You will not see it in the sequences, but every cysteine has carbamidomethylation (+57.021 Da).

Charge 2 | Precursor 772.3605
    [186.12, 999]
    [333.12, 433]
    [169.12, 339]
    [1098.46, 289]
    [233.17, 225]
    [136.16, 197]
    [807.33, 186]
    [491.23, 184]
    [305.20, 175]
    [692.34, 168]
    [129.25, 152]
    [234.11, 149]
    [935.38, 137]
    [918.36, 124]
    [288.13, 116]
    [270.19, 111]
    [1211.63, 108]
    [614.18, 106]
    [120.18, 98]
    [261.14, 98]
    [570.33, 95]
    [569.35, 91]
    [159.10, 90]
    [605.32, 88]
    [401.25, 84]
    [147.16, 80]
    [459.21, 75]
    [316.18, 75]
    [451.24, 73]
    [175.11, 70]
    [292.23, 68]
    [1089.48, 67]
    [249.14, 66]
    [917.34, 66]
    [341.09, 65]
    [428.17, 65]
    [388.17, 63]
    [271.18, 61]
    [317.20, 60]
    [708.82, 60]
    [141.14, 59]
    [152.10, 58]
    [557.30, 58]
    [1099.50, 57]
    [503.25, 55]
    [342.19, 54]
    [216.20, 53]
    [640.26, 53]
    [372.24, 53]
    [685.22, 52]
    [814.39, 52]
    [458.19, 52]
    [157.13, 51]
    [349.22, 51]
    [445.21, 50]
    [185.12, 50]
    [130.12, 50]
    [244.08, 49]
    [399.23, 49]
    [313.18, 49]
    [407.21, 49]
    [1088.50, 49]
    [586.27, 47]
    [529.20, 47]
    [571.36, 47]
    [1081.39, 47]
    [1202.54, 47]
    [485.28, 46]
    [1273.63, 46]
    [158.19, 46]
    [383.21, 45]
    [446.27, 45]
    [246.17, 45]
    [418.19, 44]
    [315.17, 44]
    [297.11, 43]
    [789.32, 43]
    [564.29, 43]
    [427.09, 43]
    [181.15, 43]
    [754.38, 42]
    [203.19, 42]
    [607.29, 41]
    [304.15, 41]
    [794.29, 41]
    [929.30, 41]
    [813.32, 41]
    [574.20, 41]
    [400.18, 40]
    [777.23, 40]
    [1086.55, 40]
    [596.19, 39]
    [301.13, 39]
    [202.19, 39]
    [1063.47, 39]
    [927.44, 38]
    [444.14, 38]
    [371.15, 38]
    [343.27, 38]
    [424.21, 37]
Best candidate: GQFLYQDSNWASK
Estimated confidence: 0.99
Modifications: none
Chemical formula: C70H98N18O22
Protein match: Transferrin receptor protein 1 (TFRC, P02786)
Protein positions: 519-531
Measured neutral mass: 1542.706 Da
Cleavage: one end was not made by the enzyme
Stretches of unproven order: G1-Q2
Ion assignments:
186.12,b2
333.12,b3
169.12,b2-NH3
1098.46,y9
136.16,imm Y
807.33,y7
491.23,y4
305.20,y3
692.34,y6
234.11,y2
935.38,y8
918.36,y8-NH3
288.13,y3-NH3
1211.63,y10
120.18,imm F
159.10,imm W
605.32,y5
147.16,y1
316.18,b3-NH3
917.34,y8-H2O
428.17,b4-H2O
1099.50,y9 isotope
216.20,y2-H2O
1081.39,y9-NH3
418.19,a4
315.17,b3-H2O
789.32,y7-H2O

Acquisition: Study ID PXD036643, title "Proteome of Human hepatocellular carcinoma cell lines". The sample comes from Homo sapiens. The sample: run type: fraction series; strain: HCCLM3; material: cultured cells; health: hepatocellular carcinoma; medium: DMEM with 10% fetal bovine serum; extract: whole-cell lysate tryptic peptides, high-pH reversed-phase fractionated; fraction: 4. Proteins were digested with trypsin. Tandem mass spectra were obtained on Q Exactive HF by means of HCD fragmentation. Fragment masses are of low resolution, good to about 0.5 m/z.